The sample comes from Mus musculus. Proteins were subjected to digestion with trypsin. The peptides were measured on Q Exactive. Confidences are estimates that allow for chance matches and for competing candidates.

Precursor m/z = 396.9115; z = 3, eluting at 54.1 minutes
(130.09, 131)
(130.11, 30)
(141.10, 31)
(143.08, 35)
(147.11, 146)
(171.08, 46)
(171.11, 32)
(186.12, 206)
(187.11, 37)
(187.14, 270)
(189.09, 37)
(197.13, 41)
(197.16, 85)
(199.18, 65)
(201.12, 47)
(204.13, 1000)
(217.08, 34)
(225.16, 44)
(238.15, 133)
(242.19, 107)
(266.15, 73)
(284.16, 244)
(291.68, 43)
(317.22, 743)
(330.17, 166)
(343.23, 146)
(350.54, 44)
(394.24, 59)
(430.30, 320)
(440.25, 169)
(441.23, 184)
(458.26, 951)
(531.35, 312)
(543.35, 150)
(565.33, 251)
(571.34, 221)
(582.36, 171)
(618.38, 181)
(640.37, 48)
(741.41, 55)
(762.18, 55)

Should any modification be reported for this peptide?
The answer is no.

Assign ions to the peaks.
ion	m/z
y1	147.11
y2	204.13
y3	317.22
y4	430.30
y5	531.35
y6	618.38
b2	242.19
b3	343.23
b4	458.26
b5	571.34
y1-NH3	130.09
y2-H2O	186.12
y2-NH3	187.11
b2-NH3	225.16
b4-H2O	440.25
b4-NH3	441.23
b6-H2O	640.37
b7-H2O	741.41
a5	543.35
ST-H2O internal	171.08
IG internal	171.11
ST internal	189.09
IS internal	201.12
TD internal	217.08
LTD internal	330.17

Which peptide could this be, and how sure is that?
KLTDISTIIGK
How sure: 0.99

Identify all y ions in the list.
y1, y2, y3, y4, y5 and y6.